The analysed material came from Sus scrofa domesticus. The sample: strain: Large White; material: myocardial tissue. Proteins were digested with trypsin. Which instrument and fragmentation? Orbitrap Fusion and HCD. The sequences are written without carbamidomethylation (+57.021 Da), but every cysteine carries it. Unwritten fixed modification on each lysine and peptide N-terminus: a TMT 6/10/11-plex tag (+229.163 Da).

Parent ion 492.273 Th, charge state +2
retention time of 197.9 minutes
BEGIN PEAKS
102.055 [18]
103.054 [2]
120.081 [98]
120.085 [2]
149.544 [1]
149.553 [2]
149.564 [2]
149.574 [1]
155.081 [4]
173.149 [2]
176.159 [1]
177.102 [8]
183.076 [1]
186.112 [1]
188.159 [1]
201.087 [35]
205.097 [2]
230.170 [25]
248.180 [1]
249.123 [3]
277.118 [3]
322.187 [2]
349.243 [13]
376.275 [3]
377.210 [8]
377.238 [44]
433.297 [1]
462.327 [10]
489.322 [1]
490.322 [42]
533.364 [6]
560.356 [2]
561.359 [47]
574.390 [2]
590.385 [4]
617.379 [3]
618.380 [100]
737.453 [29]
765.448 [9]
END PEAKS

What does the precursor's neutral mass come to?
With 1.00728 as the proton mass, (m/z − 1.00728) × 2 = 982.531 Da.

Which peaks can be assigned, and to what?
377.238 b1; 490.322 b2; 561.359 b3; 618.380 b4; 765.448 b5; 201.087 y2-H2O; 349.243 a1; 462.327 a2; 533.364 a3; 590.385 a4; 737.453 a5; 177.102 internal GF-CO; 205.097 internal GF; 249.123 internal FE-CO; 277.118 internal FE; 102.055 imm(E); 120.081 imm(F); 230.170 whole tag

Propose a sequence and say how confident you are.
FLAGFEA (fairly confident)

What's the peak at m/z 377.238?
m/z 377.238 = b1; the first residue (F), charge 1+.